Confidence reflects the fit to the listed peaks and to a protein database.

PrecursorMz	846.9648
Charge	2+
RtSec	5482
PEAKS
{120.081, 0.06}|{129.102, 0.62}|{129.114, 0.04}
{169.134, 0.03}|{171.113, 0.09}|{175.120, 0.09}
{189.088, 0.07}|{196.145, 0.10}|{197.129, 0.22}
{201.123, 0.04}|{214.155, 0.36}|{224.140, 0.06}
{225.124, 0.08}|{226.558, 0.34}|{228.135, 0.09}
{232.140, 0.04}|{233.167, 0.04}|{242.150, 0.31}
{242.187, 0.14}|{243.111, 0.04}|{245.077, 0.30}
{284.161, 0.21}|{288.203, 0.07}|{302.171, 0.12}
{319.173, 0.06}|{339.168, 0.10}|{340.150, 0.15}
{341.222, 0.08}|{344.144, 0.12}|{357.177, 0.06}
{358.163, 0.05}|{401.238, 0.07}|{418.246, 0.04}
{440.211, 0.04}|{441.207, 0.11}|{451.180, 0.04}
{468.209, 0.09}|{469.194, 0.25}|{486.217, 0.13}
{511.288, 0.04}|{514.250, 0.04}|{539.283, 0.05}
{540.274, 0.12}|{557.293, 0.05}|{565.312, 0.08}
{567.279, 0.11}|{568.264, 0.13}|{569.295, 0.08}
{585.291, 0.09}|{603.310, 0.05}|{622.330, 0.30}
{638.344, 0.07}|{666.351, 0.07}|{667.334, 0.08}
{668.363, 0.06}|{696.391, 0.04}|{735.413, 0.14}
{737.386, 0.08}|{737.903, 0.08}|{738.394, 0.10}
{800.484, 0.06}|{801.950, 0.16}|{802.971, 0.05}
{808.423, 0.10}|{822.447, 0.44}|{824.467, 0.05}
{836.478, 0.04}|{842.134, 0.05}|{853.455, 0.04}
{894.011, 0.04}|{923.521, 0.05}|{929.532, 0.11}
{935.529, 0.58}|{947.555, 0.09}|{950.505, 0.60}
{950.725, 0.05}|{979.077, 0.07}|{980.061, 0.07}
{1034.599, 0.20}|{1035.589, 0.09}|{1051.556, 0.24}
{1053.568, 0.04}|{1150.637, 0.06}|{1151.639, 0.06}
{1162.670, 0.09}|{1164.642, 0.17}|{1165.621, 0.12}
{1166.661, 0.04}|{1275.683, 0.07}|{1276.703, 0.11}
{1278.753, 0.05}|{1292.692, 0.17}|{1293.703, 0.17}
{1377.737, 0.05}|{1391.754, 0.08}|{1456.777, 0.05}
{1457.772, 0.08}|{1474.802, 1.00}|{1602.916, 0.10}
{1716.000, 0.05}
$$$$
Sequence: TSIVQLTPHLGEEIR
Estimated confidence: very high, 99%
Also possible: none close
Modifications: none
Formula: C74H125N21O24
Theoretical neutral mass: 1691.9206 Da
Precursor mass error: -3.3 ppm
Matched intensity: 22%
Cleavages seen: 11 of 14
Protein match: TauD/TfdA-like domain-containing protein (FOMPIDRAFT_1046262, S8FT35)
Neutral mass: 1691.915 Da
Specificity: one end was not made by the enzyme
Order taken from the database: T1-S2, H9-L10, G11-E12
Peak annotations: R immonium at 129.114, y(1) at 175.120, b(2) at 189.088, b(3)-H2O at 284.161, y(2) at 288.203, b(3) at 302.171, b(4) at 401.238, b(5)-H2O at 511.288, b(11)-H2O 2+ at 565.312, y(5)-H2O at 585.291, y(5) at 603.310, y(11)-NH3 2+ at 638.344, y(12) 2+ at 696.391, y(7) at 853.455, y(8) at 950.505, y(9) at 1051.556, y(10) at 1164.642, y(11)-NH3 at 1275.683, b(12) at 1276.703, y(11) at 1292.692, y(11) isotope at 1293.703, y(12) at 1391.754

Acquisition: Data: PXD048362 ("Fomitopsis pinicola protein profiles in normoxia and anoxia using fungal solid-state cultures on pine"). The biological material was derived from Fomitopsis pinicola. Proteins were cut into peptides with trypsin. Mass spectrometer used: Orbitrap Exploris 480.